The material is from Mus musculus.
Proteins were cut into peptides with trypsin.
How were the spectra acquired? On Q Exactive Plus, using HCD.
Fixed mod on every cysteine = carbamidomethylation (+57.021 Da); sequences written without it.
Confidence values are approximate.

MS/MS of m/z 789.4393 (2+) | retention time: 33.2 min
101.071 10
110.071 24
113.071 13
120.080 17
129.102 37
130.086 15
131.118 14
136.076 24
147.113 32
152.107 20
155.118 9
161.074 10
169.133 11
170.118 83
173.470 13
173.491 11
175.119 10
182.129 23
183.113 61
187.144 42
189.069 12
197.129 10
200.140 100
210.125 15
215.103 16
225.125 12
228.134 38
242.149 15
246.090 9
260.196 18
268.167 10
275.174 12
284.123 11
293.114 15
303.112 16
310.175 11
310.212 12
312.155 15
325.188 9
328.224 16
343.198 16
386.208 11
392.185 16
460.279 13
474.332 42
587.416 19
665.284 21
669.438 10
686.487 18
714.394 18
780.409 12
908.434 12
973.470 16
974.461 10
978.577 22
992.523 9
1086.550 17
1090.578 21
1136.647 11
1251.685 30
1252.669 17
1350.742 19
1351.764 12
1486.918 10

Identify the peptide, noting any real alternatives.
1. QVVDSAYEVIK[hydroxyisobutyryl]LK (fairly confident, 90%)

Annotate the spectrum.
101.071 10 a1
110.071 24 ?
113.071 13 ?
120.080 17 ?
129.102 37 y1-H2O
130.086 15 y1-NH3
131.118 14 ?
136.076 24 Imm-Y
147.113 32 y1
152.107 20 ?
155.118 9 ?
161.074 10 ?
169.133 11 ?
170.118 83 ?
173.470 13 ?
173.491 11 ?
175.119 10 ?
182.129 23 ?
183.113 61 ?
187.144 42 ?
189.069 12 ?
197.129 10 ?
200.140 100 a2
210.125 15 b2-H2O
215.103 16 ?
225.125 12 ?
228.134 38 b2
242.149 15 ?
246.090 9 ?
260.196 18 y2
268.167 10 ?
275.174 12 ?
284.123 11 ?
293.114 15 ?
303.112 16 ?
310.175 11 b3-NH3
310.212 12 ?
312.155 15 ?
325.188 9 ?
328.224 16 ?
343.198 16 ?
386.208 11 ?
392.185 16 internal YEV
460.279 13 ?
474.332 42 y3
587.416 19 y4
665.284 21 ?
669.438 10 ?
686.487 18 y5
714.394 18 ?
780.409 12 ?
908.434 12 ?
973.470 16 b9-H2O
974.461 10 b9-NH3
978.577 22 y7
992.523 9 ?
1086.550 17 b10-H2O
1090.578 21 ?
1136.647 11 y9
1251.685 30 y10
1252.669 17 ?
1350.742 19 y11
1351.764 12 ?
1486.918 10 ?

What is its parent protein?
L-lactate dehydrogenase A chain (Ldha, P06151), residues 233 to 245.

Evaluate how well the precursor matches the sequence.
m/z calculated: 789.4429. Resulting error: -4.5 ppm.

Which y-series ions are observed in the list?
y1, y2, y3, y4, y5, y7, y9, y10 and y11.

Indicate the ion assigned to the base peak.
The annotation at m/z 200.140 is a2, which stands for the first 2 residues (QV), charge 1+, minus CO.